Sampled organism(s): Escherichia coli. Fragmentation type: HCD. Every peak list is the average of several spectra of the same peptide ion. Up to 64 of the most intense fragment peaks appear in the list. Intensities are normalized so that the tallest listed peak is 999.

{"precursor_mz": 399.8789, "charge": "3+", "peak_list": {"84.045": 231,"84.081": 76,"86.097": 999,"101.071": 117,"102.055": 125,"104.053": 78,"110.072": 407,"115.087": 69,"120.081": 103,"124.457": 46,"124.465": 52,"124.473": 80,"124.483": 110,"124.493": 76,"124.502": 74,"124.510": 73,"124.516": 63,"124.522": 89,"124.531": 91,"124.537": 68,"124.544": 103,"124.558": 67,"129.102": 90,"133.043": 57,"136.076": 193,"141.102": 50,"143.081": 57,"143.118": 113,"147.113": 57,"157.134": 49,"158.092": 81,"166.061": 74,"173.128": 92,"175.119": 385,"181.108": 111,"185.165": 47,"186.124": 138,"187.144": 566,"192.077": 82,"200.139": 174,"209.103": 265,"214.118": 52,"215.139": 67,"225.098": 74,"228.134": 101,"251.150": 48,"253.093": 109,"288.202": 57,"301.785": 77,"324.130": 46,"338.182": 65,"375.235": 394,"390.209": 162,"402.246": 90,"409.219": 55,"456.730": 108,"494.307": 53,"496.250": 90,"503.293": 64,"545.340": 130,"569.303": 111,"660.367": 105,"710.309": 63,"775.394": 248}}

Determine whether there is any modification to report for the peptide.
No, none to report.

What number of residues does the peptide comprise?
Its length is 11 residues.

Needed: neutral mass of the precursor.
From (m/z − 1.00728) × 3 we get 1196.615 Da.

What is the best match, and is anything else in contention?
  TLAHDDGISLR	secure, 99%

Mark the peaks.
86.097 is imm L/I; 110.072 is imm H; 158.092 is y1-NH3; 175.119 is y1; 181.108 is int AH-CO; 187.144 is a2; 209.103 is int AH; 215.139 is b2; 225.098 is int HD-CO; 253.093 is int HD; 288.202 is y2; 324.130 is int AHD; 375.235 is y3; 456.730 is y8^2; 545.340 is y5; 660.367 is y6; 710.309 is b7; 775.394 is y7